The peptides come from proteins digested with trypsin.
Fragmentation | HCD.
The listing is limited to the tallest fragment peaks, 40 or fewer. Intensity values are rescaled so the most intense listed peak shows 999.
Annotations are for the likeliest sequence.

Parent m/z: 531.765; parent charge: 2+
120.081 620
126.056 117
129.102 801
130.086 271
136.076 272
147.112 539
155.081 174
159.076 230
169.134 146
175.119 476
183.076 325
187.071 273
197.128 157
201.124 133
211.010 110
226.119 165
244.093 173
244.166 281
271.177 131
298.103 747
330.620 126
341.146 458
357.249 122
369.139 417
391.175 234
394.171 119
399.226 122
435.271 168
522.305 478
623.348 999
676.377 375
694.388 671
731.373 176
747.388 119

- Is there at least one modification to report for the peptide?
  Yes. Mods: cyclisation to pyroglutamate on the N-terminus.

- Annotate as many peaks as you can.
  120.08 = imm. F | 155.08 = a(2) | 159.08 = internal AD-CO | 175.12 = y(1) | 183.08 = b(2) | 187.07 = internal AD | 271.18 = y(2)-NH3 | 298.10 = b(3) | 341.15 = a(4) | 369.14 = b(4) | 435.27 = y(3) | 522.31 = y(4) | 623.35 = y(5) | 676.38 = y(6)-H2O | 694.39 = y(6)

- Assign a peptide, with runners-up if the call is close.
  (pyro)-QADAATSFLR
Chance of being right: 99%

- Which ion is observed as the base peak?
  mz=623.348; ion=y(5); description=the last 5 residues (TSFLR), charge 1+